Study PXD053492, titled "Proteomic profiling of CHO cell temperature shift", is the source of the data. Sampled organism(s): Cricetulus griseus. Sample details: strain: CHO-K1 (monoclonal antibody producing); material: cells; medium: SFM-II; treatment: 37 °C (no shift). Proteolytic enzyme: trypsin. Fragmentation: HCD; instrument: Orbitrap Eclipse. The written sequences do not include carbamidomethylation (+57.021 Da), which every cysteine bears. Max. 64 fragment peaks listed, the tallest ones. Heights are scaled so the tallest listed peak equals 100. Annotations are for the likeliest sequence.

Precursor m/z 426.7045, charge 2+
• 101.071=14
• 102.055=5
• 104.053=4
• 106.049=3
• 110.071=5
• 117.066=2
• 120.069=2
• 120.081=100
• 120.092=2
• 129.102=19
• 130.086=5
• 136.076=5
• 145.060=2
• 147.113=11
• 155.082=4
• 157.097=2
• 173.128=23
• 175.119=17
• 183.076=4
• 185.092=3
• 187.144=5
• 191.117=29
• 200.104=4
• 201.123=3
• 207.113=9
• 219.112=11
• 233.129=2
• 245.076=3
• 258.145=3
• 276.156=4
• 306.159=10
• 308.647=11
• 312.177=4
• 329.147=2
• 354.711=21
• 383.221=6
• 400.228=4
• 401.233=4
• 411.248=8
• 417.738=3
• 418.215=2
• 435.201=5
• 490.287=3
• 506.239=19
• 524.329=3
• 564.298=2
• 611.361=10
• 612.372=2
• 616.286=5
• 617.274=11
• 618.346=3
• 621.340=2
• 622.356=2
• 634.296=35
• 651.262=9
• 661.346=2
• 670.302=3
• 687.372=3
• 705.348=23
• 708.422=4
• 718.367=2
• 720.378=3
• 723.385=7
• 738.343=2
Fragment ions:
| m/z | ion |
|---|---|
| 175.119 | y1 +R |
| 306.159 | y2 +M |
| 435.201 | y3 +E |
| 506.239 | y4 +A |
| 634.296 | y5 +Q |
| 219.112 | b2 +FA |
| 616.286 | y5-H2O |
| 617.274 | y5-NH3 |
| 308.647 | y5-H2O 2+ |
| 191.117 | a2 |
| 200.104 | int. AQ |
| 329.147 | int. QAE |
| 101.071 | imm Q |
| 102.055 | imm E |
| 104.053 | imm M |
| 120.081 | imm F |
Candidate peptides:
* FAQAEMR (confidence 99%)
Chemical formula: C36H57N11O11S
Theoretical neutral mass: 851.3960 Da
Mass error: -1.8 ppm
Order not shown by the fragments: F1-A2